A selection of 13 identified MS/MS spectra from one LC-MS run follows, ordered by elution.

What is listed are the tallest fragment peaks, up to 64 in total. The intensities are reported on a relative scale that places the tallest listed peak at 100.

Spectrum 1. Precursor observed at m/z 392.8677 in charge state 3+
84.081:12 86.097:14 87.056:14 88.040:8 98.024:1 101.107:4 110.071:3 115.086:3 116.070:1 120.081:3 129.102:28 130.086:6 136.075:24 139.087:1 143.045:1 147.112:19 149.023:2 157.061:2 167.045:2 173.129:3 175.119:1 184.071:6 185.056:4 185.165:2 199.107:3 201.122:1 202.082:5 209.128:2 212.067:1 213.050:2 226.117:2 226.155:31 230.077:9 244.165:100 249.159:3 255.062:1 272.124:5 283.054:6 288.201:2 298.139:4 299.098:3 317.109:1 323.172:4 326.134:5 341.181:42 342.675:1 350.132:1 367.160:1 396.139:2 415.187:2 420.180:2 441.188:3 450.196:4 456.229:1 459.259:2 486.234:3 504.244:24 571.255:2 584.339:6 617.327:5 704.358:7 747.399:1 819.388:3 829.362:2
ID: NDSLYPKDPK (99%)
Labelled peaks:
84.081 12 imm K-17
86.097 14 imm L/I
87.056 14 a1
88.040 8 imm D
98.024 1 ?
101.107 4 imm K
110.071 3 ?
115.086 3 ?
116.070 1 ?
120.081 3 ?
129.102 28 y1-18
130.086 6 y1-17
136.075 24 imm Y
139.087 1 ?
143.045 1 ?
147.112 19 y1
149.023 2 ?
157.061 2 ?
167.045 2 ?
173.129 3 SL-28 internal
175.119 1 ?
184.071 6 ?
185.056 4 ?
185.165 2 ?
199.107 3 ?
201.122 1 SL internal
202.082 5 a2
209.128 2 ?
212.067 1 b2-18
213.050 2 b2-17
226.117 2 ?
226.155 31 y2-18
230.077 9 b2
244.165 100 y2
249.159 3 ?
255.062 1 ?
272.124 5 ?
283.054 6 ?
288.201 2 ?
298.139 4 ?
299.098 3 b3-18
317.109 1 b3
323.172 4 ?
326.134 5 ?
341.181 42 y3-18
342.675 1 ?
350.132 1 ?
367.160 1 ?
396.139 2 ?
415.187 2 ?
420.180 2 ?
441.188 3 ?
450.196 4 ?
456.229 1 ?
459.259 2 ?
486.234 3 ?
504.244 24 YPKD internal
571.255 2 ?
584.339 6 y5
617.327 5 ?
704.358 7 ?
747.399 1 y6
819.388 3 ?
829.362 2 ?

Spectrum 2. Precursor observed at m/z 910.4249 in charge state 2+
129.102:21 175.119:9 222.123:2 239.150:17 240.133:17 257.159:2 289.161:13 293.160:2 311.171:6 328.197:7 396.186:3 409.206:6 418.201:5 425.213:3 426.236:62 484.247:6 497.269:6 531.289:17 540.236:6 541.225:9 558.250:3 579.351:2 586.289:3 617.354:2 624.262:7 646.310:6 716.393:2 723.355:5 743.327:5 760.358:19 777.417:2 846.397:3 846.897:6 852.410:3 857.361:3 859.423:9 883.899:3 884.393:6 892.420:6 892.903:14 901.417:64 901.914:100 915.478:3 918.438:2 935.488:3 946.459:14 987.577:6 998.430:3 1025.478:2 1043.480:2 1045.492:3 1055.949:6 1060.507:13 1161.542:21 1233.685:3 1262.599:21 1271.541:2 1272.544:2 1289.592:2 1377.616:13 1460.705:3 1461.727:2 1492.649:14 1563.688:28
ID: QKADDTTNSVNDLENR (99%)
Labelled peaks:
129.102 21 ?
175.119 9 y1
222.123 2 ?
239.150 17 b2-18
240.133 17 b2-17
257.159 2 b2
289.161 13 y2
293.160 2 ?
311.171 6 b3-17
328.197 7 b3
396.186 3 ?
409.206 6 ?
418.201 5 y3
425.213 3 b4-18
426.236 62 ?
484.247 6 ?
497.269 6 ?
531.289 17 y4
540.236 6 b5-18
541.225 9 b5-17
558.250 3 b5
579.351 2 ?
586.289 3 ?
617.354 2 ?
624.262 7 ?
646.310 6 y5
716.393 2 ?
723.355 5 ?
743.327 5 b7-17
760.358 19 b7
777.417 2 ?
846.397 3 y15^2+
846.897 6 ?
852.410 3 ?
857.361 3 b8-17
859.423 9 y7
883.899 3 ?
884.393 6 ?
892.420 6 ?
892.903 14 ?
901.417 64 precursor-18^2+
901.914 100 precursor-17^2+
915.478 3 ?
918.438 2 ?
935.488 3 ?
946.459 14 y8
987.577 6 ?
998.430 3 ?
1025.478 2 ?
1043.480 2 b10-17
1045.492 3 ?
1055.949 6 ?
1060.507 13 b10
1161.542 21 y10
1233.685 3 ?
1262.599 21 y11
1271.541 2 b12-18
1272.544 2 b12-17
1289.592 2 ?
1377.616 13 y12
1460.705 3 ?
1461.727 2 ?
1492.649 14 y13
1563.688 28 y14

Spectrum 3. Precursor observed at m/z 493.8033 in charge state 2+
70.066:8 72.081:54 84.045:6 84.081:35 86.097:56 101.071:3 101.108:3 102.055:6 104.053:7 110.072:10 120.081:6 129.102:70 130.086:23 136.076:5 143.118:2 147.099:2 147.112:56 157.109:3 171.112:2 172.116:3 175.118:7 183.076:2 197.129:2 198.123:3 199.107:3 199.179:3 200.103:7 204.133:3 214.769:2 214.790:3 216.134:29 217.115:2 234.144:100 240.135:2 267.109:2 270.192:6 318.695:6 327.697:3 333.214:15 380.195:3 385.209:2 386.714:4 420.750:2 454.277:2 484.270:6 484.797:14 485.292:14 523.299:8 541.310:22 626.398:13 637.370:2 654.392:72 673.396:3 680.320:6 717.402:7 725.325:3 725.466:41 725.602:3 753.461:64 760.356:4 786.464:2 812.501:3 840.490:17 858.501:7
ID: RLPSSLVSK (99%)
Labelled peaks:
70.066 8 imm P
72.081 54 imm V
84.045 6 ?
84.081 35 imm K-17
86.097 56 imm L/I
101.071 3 ?
101.108 3 imm K
102.055 6 ?
104.053 7 ?
110.072 10 ?
120.081 6 ?
129.102 70 y1-18
130.086 23 y1-17
136.076 5 ?
143.118 2 ?
147.099 2 ?
147.112 56 y1
157.109 3 ?
171.112 2 ?
172.116 3 ?
175.118 7 ?
183.076 2 ?
197.129 2 ?
198.123 3 ?
199.107 3 ?
199.179 3 ?
200.103 7 ?
204.133 3 ?
214.769 2 ?
214.790 3 ?
216.134 29 y2-18
217.115 2 y2-17
234.144 100 y2
240.135 2 ?
267.109 2 ?
270.192 6 b2
318.695 6 b6-18^2+
327.697 3 b6^2+
333.214 15 y3
380.195 3 ?
385.209 2 LPSS internal
386.714 4 ?
420.750 2 b8^2+
454.277 2 b4
484.270 6 ?
484.797 14 precursor-18^2+
485.292 14 precursor-17^2+
523.299 8 b5-18
541.310 22 b5
626.398 13 a6
637.370 2 b6-17
654.392 72 b6
673.396 3 ?
680.320 6 ?
717.402 7 ?
725.325 3 ?
725.466 41 a7
725.602 3 ?
753.461 64 b7
760.356 4 ?
786.464 2 ?
812.501 3 a8
840.490 17 b8
858.501 7 ?

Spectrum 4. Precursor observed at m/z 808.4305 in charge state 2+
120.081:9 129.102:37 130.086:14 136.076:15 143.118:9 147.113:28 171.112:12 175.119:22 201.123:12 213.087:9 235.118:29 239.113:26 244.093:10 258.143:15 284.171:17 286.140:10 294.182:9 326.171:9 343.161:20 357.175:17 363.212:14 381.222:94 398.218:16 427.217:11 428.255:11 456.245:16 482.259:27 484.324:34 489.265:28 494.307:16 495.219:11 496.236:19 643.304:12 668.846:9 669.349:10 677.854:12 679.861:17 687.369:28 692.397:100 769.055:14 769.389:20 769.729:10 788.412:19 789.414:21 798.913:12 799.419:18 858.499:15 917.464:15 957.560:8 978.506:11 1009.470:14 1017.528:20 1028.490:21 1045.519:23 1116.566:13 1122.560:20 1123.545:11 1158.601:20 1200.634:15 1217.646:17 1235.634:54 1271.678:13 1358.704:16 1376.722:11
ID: SGISADQVNHLLPHK (99%)
Labelled peaks:
120.081 9 ?
129.102 37 y1-18
130.086 14 y1-17
136.076 15 ?
143.118 9 ?
147.113 28 y1
171.112 12 ?
175.119 22 ?
201.123 12 ?
213.087 9 ?
235.118 29 ?
239.113 26 ?
244.093 10 ?
258.143 15 b3
284.171 17 y2
286.140 10 ?
294.182 9 ?
326.171 9 ?
343.161 20 DQV internal
357.175 17 ?
363.212 14 y3-18
381.222 94 y3
398.218 16 ?
427.217 11 ?
428.255 11 ?
456.245 16 ?
482.259 27 ?
484.324 34 ?
489.265 28 ?
494.307 16 y4
495.219 11 ?
496.236 19 b10-18^2+
643.304 12 ?
668.846 9 ?
669.349 10 ?
677.854 12 ?
679.861 17 y12^2+
687.369 28 ?
692.397 100 ?
769.055 14 ?
769.389 20 ?
769.729 10 ?
788.412 19 ?
789.414 21 ?
798.913 12 ?
799.419 18 precursor-18^2+
858.499 15 y7
917.464 15 ?
957.560 8 y8
978.506 11 ?
1009.470 14 b10
1017.528 20 ?
1028.490 21 ?
1045.519 23 ?
1116.566 13 ?
1122.560 20 b11
1123.545 11 ?
1158.601 20 ?
1200.634 15 y10
1217.646 17 b12-18
1235.634 54 b12
1271.678 13 y11
1358.704 16 y12
1376.722 11 ?

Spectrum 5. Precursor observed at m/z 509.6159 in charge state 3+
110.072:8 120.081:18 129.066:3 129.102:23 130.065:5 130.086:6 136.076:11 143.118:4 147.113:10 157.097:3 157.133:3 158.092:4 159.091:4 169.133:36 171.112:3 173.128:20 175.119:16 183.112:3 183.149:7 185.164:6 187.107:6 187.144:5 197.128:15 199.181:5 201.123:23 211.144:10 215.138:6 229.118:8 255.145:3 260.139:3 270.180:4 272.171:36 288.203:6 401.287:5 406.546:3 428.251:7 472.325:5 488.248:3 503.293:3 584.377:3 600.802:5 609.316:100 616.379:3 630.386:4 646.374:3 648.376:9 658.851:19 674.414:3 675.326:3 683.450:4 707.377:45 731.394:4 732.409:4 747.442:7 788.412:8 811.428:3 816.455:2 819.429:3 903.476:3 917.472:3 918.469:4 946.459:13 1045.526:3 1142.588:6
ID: IPVPIRDFTSEPR (99%)
Labelled peaks:
110.072 8 ?
120.081 18 imm F
129.066 3 ?
129.102 23 ?
130.065 5 ?
130.086 6 ?
136.076 11 ?
143.118 4 ?
147.113 10 ?
157.097 3 ?
157.133 3 ?
158.092 4 y1-17
159.091 4 ?
169.133 36 PV-28 internal
171.112 3 ?
173.128 20 ?
175.119 16 y1
183.112 3 ?
183.149 7 a2
185.164 6 ?
187.107 6 ?
187.144 5 ?
197.128 15 PV internal
199.181 5 ?
201.123 23 ?
211.144 10 b2
215.138 6 ?
229.118 8 ?
255.145 3 y2-17
260.139 3 ?
270.180 4 ?
272.171 36 y2
288.203 6 ?
401.287 5 ?
406.546 3 y10^3+
428.251 7 ?
472.325 5 ?
488.248 3 y4
503.293 3 ?
584.377 3 ?
600.802 5 y10-17^2+
609.316 100 y10^2+
616.379 3 ?
630.386 4 ?
646.374 3 ?
648.376 9 ?
658.851 19 y11^2+
674.414 3 ?
675.326 3 ?
683.450 4 ?
707.377 45 y12^2+
731.394 4 ?
732.409 4 ?
747.442 7 ?
788.412 8 ?
811.428 3 ?
816.455 2 ?
819.429 3 ?
903.476 3 ?
917.472 3 ?
918.469 4 ?
946.459 13 ?
1045.526 3 ?
1142.588 6 ?

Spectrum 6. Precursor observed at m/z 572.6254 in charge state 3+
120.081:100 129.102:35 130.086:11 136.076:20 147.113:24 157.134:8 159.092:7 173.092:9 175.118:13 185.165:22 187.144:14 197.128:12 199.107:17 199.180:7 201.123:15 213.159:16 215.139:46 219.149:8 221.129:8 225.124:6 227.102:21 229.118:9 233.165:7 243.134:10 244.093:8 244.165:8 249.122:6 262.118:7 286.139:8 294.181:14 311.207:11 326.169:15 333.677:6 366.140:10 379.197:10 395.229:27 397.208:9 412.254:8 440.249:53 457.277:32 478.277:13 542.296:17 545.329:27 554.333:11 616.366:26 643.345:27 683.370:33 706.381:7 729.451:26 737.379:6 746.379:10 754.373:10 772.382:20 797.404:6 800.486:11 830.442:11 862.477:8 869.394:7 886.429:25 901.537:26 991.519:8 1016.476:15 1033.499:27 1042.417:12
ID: KTLNPEFNETFTFK (99%)
Labelled peaks:
120.081 100 imm F
129.102 35 y1-18
130.086 11 y1-17
136.076 20 ?
147.113 24 y1
157.134 8 ?
159.092 7 ?
173.092 9 ?
175.118 13 ?
185.165 22 ?
187.144 14 TL-28 internal
197.128 12 TL-18 internal
199.107 17 PE-28 internal
199.180 7 ?
201.123 15 ?
213.159 16 ?
215.139 46 TL internal
219.149 8 ?
221.129 8 TF-28 internal
225.124 6 ?
227.102 21 PE internal
229.118 9 ?
233.165 7 ?
243.134 10 ?
244.093 8 NE internal
244.165 8 ?
249.122 6 TF internal
262.118 7 FN internal
286.139 8 ?
294.181 14 y2
311.207 11 ?
326.169 15 ?
333.677 6 b6-17^2+
366.140 10 ?
379.197 10 ?
395.229 27 y3
397.208 9 ?
412.254 8 ?
440.249 53 b4-17
457.277 32 b4
478.277 13 ?
542.296 17 y4
545.329 27 ?
554.333 11 b5
616.366 26 ?
643.345 27 y5
683.370 33 b6
706.381 7 ?
729.451 26 ?
737.379 6 ?
746.379 10 ?
754.373 10 y6-18
772.382 20 y6
797.404 6 ?
800.486 11 ?
830.442 11 b7
862.477 8 ?
869.394 7 ?
886.429 25 y7
901.537 26 ?
991.519 8 ?
1016.476 15 y8-17
1033.499 27 y8
1042.417 12 ?

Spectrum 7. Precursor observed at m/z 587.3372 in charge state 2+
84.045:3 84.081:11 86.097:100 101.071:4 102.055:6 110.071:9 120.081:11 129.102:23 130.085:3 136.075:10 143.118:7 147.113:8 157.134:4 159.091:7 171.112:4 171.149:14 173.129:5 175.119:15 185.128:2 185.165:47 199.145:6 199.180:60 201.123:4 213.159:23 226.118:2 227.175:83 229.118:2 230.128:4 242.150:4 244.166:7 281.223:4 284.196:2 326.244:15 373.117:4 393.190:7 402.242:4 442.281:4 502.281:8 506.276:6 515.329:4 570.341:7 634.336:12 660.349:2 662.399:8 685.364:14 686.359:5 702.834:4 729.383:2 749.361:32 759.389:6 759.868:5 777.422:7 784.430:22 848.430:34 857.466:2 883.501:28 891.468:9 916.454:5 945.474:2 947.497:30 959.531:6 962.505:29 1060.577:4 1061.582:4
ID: ILVVDQLAM(ox)R (99%)
Labelled peaks:
84.045 3 imm Q-17
84.081 11 ?
86.097 100 imm L/I
101.071 4 imm Q
102.055 6 ?
110.071 9 ?
120.081 11 ?
129.102 23 ?
130.085 3 ?
136.075 10 ?
143.118 7 ?
147.113 8 ?
157.134 4 LA-28 internal
159.091 7 ?
171.112 4 ?
171.149 14 VV-28 internal
173.129 5 ?
175.119 15 y1
185.128 2 LA internal
185.165 47 LV-28 internal
199.145 6 VV internal
199.180 60 a2
201.123 4 ?
213.159 23 LV internal
226.118 2 ?
227.175 83 b2
229.118 2 ?
230.128 4 ?
242.150 4 QL internal
244.166 7 ?
281.223 4 ?
284.196 2 ?
326.244 15 b3
373.117 4 ?
393.190 7 y3
402.242 4 ?
442.281 4 ?
502.281 8 ?
506.276 6 y4
515.329 4 ?
570.341 7 ?
634.336 12 y5
660.349 2 ?
662.399 8 ?
685.364 14 y6-64
686.359 5 ?
702.834 4 ?
729.383 2 ?
749.361 32 y6
759.389 6 ?
759.868 5 ?
777.422 7 ?
784.430 22 y7-64
848.430 34 y7
857.466 2 ?
883.501 28 y8-64
891.468 9 ?
916.454 5 ?
945.474 2 ?
947.497 30 y8
959.531 6 ?
962.505 29 ?
1060.577 4 y9
1061.582 4 y9 13C

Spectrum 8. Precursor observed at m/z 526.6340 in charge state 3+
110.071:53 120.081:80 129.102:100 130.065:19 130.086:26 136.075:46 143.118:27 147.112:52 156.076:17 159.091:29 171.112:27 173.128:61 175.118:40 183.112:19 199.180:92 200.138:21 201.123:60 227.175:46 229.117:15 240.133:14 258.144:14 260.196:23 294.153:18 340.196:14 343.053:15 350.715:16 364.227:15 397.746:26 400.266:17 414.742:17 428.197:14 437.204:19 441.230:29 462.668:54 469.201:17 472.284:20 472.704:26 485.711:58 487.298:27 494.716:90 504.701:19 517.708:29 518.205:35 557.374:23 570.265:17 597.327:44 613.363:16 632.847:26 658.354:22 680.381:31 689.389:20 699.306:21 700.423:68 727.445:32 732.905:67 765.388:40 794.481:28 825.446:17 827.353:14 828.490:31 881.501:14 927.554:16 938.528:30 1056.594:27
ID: ISIAHENLPTELLK (99%)
Labelled peaks:
110.071 53 imm H
120.081 80 ?
129.102 100 y1-18
130.065 19 ?
130.086 26 y1-17
136.075 46 ?
143.118 27 ?
147.112 52 y1
156.076 17 ?
159.091 29 ?
171.112 27 ?
173.128 61 a2
175.118 40 ?
183.112 19 b2-18
199.180 92 ?
200.138 21 ?
201.123 60 b2
227.175 46 ?
229.117 15 ?
240.133 14 ?
258.144 14 ?
260.196 23 y2
294.153 18 ?
340.196 14 ?
343.053 15 ?
350.715 16 y6^2+
364.227 15 ?
397.746 26 ?
400.266 17 ?
414.742 17 ?
428.197 14 ?
437.204 19 ?
441.230 29 ?
462.668 54 ?
469.201 17 ?
472.284 20 ?
472.704 26 ?
485.711 58 ?
487.298 27 ?
494.716 90 ?
504.701 19 ?
517.708 29 ?
518.205 35 ?
557.374 23 ?
570.265 17 ?
597.327 44 y10^2+
613.363 16 ?
632.847 26 y11^2+
658.354 22 ?
680.381 31 y12-18^2+
689.389 20 y12^2+
699.306 21 ?
700.423 68 y6
727.445 32 ?
732.905 67 y13^2+
765.388 40 b7
794.481 28 ?
825.446 17 ?
827.353 14 ?
828.490 31 ?
881.501 14 ?
927.554 16 y8
938.528 30 ?
1056.594 27 y9

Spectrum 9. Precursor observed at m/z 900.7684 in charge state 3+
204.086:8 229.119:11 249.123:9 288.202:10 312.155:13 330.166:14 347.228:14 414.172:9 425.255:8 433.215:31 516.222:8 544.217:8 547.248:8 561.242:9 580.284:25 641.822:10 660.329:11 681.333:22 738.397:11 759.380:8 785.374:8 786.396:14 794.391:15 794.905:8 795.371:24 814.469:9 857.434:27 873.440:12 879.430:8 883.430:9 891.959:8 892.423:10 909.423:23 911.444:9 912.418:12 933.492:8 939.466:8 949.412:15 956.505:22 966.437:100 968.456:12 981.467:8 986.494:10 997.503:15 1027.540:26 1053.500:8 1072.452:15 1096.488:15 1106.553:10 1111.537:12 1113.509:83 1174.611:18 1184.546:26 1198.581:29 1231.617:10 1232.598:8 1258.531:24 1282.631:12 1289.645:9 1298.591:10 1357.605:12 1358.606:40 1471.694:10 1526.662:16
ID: GLSKLDNEVAFGGNNAFGNNTFGSNR (90%)
Labelled peaks:
204.086 8 ?
229.119 11 LD internal
249.123 9 TF internal
288.202 10 ?
312.155 13 ?
330.166 14 ?
347.228 14 ?
414.172 9 ?
425.255 8 ?
433.215 31 y4
516.222 8 ?
544.217 8 ?
547.248 8 ?
561.242 9 ?
580.284 25 y5
641.822 10 ?
660.329 11 ?
681.333 22 y6
738.397 11 ?
759.380 8 ?
785.374 8 ?
786.396 14 ?
794.391 15 b16^2+
794.905 8 ?
795.371 24 y7
814.469 9 ?
857.434 27 b8
873.440 12 ?
879.430 8 ?
883.430 9 ?
891.959 8 ?
892.423 10 ?
909.423 23 y8
911.444 9 ?
912.418 12 ?
933.492 8 ?
939.466 8 b9-17
949.412 15 y9-17
956.505 22 b9
966.437 100 y9
968.456 12 ?
981.467 8 ?
986.494 10 ?
997.503 15 ?
1027.540 26 b10
1053.500 8 ?
1072.452 15 ?
1096.488 15 y10-17
1106.553 10 ?
1111.537 12 ?
1113.509 83 y10
1174.611 18 b11
1184.546 26 y11
1198.581 29 ?
1231.617 10 b12
1232.598 8 ?
1258.531 24 ?
1282.631 12 ?
1289.645 9 ?
1298.591 10 y12
1357.605 12 ?
1358.606 40 ?
1471.694 10 ?
1526.662 16 y15

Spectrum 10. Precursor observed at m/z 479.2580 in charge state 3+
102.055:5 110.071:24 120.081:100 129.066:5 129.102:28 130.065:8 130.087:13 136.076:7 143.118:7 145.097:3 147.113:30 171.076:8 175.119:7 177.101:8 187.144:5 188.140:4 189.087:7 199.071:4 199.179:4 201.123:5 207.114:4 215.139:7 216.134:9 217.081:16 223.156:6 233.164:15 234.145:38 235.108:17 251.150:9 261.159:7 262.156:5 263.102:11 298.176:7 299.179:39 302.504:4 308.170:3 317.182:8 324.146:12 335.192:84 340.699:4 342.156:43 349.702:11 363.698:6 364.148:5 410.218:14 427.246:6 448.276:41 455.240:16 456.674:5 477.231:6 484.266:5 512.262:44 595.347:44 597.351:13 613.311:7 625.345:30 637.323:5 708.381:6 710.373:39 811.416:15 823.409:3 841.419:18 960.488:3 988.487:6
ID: GFHIGITDFITSK (99%)
Labelled peaks:
102.055 5 ?
110.071 24 imm H
120.081 100 imm F
129.066 5 ?
129.102 28 y1-18
130.065 8 ?
130.087 13 y1-17
136.076 7 ?
143.118 7 ?
145.097 3 ?
147.113 30 y1
171.076 8 TS-18 internal
175.119 7 ?
177.101 8 a2
187.144 5 IT-28 internal
188.140 4 ?
189.087 7 TS internal
199.071 4 TD-18 internal
199.179 4 ?
201.123 5 ?
207.114 4 ?
215.139 7 IT internal
216.134 9 y2-18
217.081 16 TD internal
223.156 6 HI-28 internal
233.164 15 FI-28 internal
234.145 38 y2
235.108 17 DF-28 internal
251.150 9 HI internal
261.159 7 FI internal
262.156 5 ?
263.102 11 DF internal
298.176 7 y5^2+
299.179 39 ?
302.504 4 ?
308.170 3 HIG internal
317.182 8 y3-18
324.146 12 b3-18
335.192 84 y3
340.699 4 ?
342.156 43 b3
349.702 11 ?
363.698 6 b7^2+
364.148 5 TDF internal
410.218 14 ?
427.246 6 a4
448.276 41 y4
455.240 16 b4
456.674 5 ?
477.231 6 ITDF internal
484.266 5 a5
512.262 44 b5
595.347 44 y5
597.351 13 a6
613.311 7 ?
625.345 30 b6
637.323 5 ?
708.381 6 b7-18
710.373 39 y6
811.416 15 y7
823.409 3 b8-18
841.419 18 b8
960.488 3 a9
988.487 6 b9

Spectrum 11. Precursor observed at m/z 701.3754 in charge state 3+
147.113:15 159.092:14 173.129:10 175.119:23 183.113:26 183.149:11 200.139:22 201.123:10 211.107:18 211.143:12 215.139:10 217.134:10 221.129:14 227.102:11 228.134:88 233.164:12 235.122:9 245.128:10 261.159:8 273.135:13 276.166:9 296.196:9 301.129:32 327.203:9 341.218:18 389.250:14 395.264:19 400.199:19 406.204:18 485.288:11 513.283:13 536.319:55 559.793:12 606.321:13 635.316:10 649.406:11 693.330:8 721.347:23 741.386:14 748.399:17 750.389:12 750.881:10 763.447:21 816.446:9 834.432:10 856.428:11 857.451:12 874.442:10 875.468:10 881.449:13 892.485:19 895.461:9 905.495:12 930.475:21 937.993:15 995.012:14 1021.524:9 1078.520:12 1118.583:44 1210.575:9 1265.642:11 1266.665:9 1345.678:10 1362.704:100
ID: LNLVYHPFPEENIFLTR (99%)
Labelled peaks:
147.113 15 ?
159.092 14 ?
173.129 10 ?
175.119 23 y1
183.113 26 ?
183.149 11 ?
200.139 22 a2
201.123 10 ?
211.107 18 b2-17
211.143 12 ?
215.139 10 LT internal
217.134 10 PF-28 internal
221.129 14 ?
227.102 11 PE internal
228.134 88 b2
233.164 12 IF-28 internal
235.122 9 ?
245.128 10 PF internal
261.159 8 IF internal
273.135 13 YH-28 internal
276.166 9 y2
296.196 9 ?
301.129 32 YH internal
327.203 9 NLV internal
341.218 18 b3
389.250 14 y3
395.264 19 ?
400.199 19 VYH internal
406.204 18 ?
485.288 11 ?
513.283 13 LVYH internal
536.319 55 y4
559.793 12 y9^2+
606.321 13 ?
635.316 10 ?
649.406 11 y5
693.330 8 ?
721.347 23 ?
741.386 14 y12-18^2+
748.399 17 ?
750.389 12 y12^2+
750.881 10 ?
763.447 21 y6
816.446 9 ?
834.432 10 ?
856.428 11 ?
857.451 12 ?
874.442 10 ?
875.468 10 y7-17
881.449 13 y14^2+
892.485 19 y7
895.461 9 ?
905.495 12 ?
930.475 21 ?
937.993 15 y15^2+
995.012 14 y16^2+
1021.524 9 y8
1078.520 12 ?
1118.583 44 y9
1210.575 9 ?
1265.642 11 y10
1266.665 9 ?
1345.678 10 y11-17
1362.704 100 y11
Another precursor seems to contribute: EHAPSIIFMDEIDSIGSSR [z=3] - y4 at 406.20, y6 at 606.32, b6 at 635.32, y7 at 721.35, b7 at 748.40, y8 at 834.43, b8 at 895.46

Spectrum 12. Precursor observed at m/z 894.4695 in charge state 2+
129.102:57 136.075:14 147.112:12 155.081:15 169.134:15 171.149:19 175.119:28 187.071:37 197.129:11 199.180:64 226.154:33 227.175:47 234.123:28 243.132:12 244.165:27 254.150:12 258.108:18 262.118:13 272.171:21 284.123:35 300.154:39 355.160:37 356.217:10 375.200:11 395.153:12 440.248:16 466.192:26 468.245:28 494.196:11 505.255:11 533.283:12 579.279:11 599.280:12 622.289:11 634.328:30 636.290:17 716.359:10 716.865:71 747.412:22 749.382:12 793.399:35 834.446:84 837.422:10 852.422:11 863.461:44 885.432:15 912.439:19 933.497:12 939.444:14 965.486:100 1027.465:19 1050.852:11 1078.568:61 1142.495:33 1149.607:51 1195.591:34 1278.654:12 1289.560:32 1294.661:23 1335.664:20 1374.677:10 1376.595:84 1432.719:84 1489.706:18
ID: LLEPGEALMSLTNFPR (99%)
Labelled peaks:
129.102 57 ?
136.075 14 ?
147.112 12 ?
155.081 15 PG internal
169.134 15 ?
171.149 19 ?
175.119 28 y1
187.071 37 GE internal
197.129 11 ?
199.180 64 a2
226.154 33 ?
227.175 47 b2
234.123 28 NF-28 internal
243.132 12 LE internal
244.165 27 ?
254.150 12 ?
258.108 18 GEA internal
262.118 13 NF internal
272.171 21 y2
284.123 35 EPG internal
300.154 39 ?
355.160 37 PGEA internal
356.217 10 b3
375.200 11 ?
395.153 12 ?
440.248 16 ?
466.192 26 ?
468.245 28 PGEAL internal
494.196 11 ?
505.255 11 ?
533.283 12 y4
579.279 11 ?
599.280 12 ?
622.289 11 ?
634.328 30 y5
636.290 17 ?
716.359 10 ?
716.865 71 y13^2+
747.412 22 y6
749.382 12 ?
793.399 35 ?
834.446 84 y7
837.422 10 ?
852.422 11 ?
863.461 44 ?
885.432 15 ?
912.439 19 ?
933.497 12 ?
939.444 14 ?
965.486 100 y8
1027.465 19 ?
1050.852 11 ?
1078.568 61 y9
1142.495 33 ?
1149.607 51 y10
1195.591 34 ?
1278.654 12 y11
1289.560 32 ?
1294.661 23 ?
1335.664 20 y12
1374.677 10 ?
1376.595 84 ?
1432.719 84 y13
1489.706 18 ?

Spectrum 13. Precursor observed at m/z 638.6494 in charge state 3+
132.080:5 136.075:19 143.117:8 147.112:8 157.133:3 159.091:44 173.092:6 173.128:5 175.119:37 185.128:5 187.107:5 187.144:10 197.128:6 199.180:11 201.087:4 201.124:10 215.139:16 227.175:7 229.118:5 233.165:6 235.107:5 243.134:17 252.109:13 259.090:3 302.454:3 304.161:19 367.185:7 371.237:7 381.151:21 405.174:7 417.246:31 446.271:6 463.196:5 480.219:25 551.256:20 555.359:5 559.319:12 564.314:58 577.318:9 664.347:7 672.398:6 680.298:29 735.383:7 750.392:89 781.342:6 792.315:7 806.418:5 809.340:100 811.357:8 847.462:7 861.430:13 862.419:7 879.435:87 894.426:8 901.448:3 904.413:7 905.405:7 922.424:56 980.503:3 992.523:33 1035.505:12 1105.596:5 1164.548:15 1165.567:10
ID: NHEVAEELLEWFLER (99%)
Labelled peaks:
132.080 5 ?
136.075 19 ?
143.117 8 ?
147.112 8 ?
157.133 3 ?
159.091 44 imm W
173.092 6 AE-28 internal
173.128 5 ?
175.119 37 y1
185.128 5 ?
187.107 5 ?
187.144 10 ?
197.128 6 ?
199.180 11 LL-28 internal
201.087 4 AE internal
201.124 10 EV-28 internal
215.139 16 EL-28 internal
227.175 7 LL internal
229.118 5 EV internal
233.165 6 ?
235.107 5 ?
243.134 17 EL internal
252.109 13 b2
259.090 3 EE internal
302.454 3 ?
304.161 19 y2
367.185 7 y5-17^2+
371.237 7 ?
381.151 21 b3
405.174 7 b7^2+
417.246 31 y3
446.271 6 ?
463.196 5 b4-17
480.219 25 b4
551.256 20 b5
555.359 5 ?
559.319 12 ?
564.314 58 y4
577.318 9 ?
664.347 7 ?
672.398 6 ?
680.298 29 b6
735.383 7 ?
750.392 89 y5
781.342 6 a7
792.315 7 b7-17
806.418 5 ?
809.340 100 b7
811.357 8 ?
847.462 7 ?
861.430 13 y6-18
862.419 7 ?
879.435 87 y6
894.426 8 a8
901.448 3 ?
904.413 7 b8-18
905.405 7 b8-17
922.424 56 b8
980.503 3 ?
992.523 33 y7
1035.505 12 b9
1105.596 5 y8
1164.548 15 b10
1165.567 10 ?

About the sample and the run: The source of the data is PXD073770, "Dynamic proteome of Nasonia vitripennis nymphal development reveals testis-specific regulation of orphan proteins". The sample comes from Nasonia vitripennis. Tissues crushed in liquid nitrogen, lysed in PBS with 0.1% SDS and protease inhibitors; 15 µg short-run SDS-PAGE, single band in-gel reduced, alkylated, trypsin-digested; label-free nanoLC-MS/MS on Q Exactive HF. Proteolysis: trypsin. MS/MS acquired on Q Exactive HF.